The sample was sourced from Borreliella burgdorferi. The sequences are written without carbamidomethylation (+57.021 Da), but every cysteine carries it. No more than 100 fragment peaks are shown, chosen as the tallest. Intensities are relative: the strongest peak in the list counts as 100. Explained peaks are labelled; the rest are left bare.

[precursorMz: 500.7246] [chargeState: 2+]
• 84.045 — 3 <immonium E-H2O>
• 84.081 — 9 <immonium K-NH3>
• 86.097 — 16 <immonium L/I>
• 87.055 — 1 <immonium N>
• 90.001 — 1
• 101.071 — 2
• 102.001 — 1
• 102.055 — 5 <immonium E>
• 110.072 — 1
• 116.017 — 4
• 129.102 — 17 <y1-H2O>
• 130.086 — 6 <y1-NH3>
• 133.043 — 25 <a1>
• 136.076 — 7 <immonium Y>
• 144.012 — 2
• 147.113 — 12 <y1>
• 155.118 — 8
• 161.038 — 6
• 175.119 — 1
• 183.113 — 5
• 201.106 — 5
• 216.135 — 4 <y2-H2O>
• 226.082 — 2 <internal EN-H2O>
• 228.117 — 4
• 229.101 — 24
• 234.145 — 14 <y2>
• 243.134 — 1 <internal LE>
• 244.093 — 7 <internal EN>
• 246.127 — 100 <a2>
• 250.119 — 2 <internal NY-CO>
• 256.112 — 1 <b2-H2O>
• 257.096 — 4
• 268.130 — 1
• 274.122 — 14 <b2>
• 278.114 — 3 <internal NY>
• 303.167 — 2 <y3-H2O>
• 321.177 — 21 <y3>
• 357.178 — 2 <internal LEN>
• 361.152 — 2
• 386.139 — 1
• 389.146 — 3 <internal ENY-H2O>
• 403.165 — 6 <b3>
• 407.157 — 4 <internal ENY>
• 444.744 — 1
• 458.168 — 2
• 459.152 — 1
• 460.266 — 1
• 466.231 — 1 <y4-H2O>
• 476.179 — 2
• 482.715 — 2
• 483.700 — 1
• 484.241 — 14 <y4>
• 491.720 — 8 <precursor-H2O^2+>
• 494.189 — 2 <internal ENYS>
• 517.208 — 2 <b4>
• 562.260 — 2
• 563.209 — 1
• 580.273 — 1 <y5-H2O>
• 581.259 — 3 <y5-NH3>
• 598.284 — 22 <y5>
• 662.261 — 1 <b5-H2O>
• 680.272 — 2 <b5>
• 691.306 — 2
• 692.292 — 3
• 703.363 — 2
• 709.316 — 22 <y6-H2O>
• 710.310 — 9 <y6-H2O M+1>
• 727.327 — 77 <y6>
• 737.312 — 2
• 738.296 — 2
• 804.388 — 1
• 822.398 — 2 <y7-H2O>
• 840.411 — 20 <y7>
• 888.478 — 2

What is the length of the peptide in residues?
Residues: 8.

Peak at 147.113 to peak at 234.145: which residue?
A gap of 87.032 fits serine (S), residue mass 87.032.

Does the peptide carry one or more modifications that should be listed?
No, there is none to report.

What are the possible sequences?
CLENYSSK
ID confidence: near certain
Not ruled out: none

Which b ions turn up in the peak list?
b2, b3, b4 and b5.

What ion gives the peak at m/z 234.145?
m/z 234.145: y2, the last 2 residues (SK), charge 1+.

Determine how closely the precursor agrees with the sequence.
The calculated m/z comes out at 500.7238, for an error of +1.5 ppm.

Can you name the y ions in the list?
y1, y2, y3, y4, y5, y6 and y7.